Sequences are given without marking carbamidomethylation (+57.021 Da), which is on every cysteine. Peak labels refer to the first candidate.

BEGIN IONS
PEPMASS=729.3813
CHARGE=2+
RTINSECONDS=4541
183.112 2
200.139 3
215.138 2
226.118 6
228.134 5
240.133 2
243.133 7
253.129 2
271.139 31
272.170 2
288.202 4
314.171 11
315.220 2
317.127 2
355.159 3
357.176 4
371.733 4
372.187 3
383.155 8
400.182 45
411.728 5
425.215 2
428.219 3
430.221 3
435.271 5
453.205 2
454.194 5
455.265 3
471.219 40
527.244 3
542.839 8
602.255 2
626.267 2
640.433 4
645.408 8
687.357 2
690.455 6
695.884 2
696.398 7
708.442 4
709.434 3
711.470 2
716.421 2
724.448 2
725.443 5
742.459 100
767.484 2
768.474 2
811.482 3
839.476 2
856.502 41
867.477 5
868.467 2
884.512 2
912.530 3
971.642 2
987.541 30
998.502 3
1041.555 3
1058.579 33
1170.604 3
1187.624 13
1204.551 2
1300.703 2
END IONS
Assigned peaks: 288.202 is y2 +LR, 435.271 is y3 +F, 645.408 is y5 +PL, 742.459 is y6 +P, 371.733 is y6^2+, 856.502 is y7 +N, 987.541 is y8 +M, 1058.579 is y9 +A, 1187.624 is y10 +E, 1300.703 is y11 +L, 271.139 is b2 +[+43.0058]-NL, 400.182 is b3 +E, 471.219 is b4 +A, 602.255 is b5 +M, 839.476 is y7-NH3, 1041.555 is y9-NH3, 1170.604 is y10-NH3, 253.129 is b2-H2O, 383.155 is b3-NH3, 453.205 is b4-H2O, 454.194 is b4-NH3, 372.187 is a3, 215.138 is LE-CO internal, 243.133 is LE internal, 314.171 is LEA internal, 317.127 is AMN internal, 455.265 is PPLF internal
Candidates, best first:
* [+43.0058]-NLEAMNPPLFLR | 0.99
Molecular formula: C65H104N18O18S | Error: -1.1 ppm | Bonds covered: 9 of 11 | Protein: Ubiquitin conjugation factor E4 A (UBE4A, Q14139) | Location: 775-786 | Residues whose order the peaks leave open: P8-L9, L11-R12

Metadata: The biological material was derived from Homo sapiens. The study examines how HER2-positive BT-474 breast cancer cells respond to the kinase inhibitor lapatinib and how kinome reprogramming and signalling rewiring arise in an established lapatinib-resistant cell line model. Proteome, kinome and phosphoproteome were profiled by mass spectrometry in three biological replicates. Recorded for this sample: strain: BT-474; material: cultured breast cancer cells; extract: full proteome, hydrophilic strong anion exchange fractionation; fraction: 5. Protease: trypsin. MS/MS fragmentation: HCD.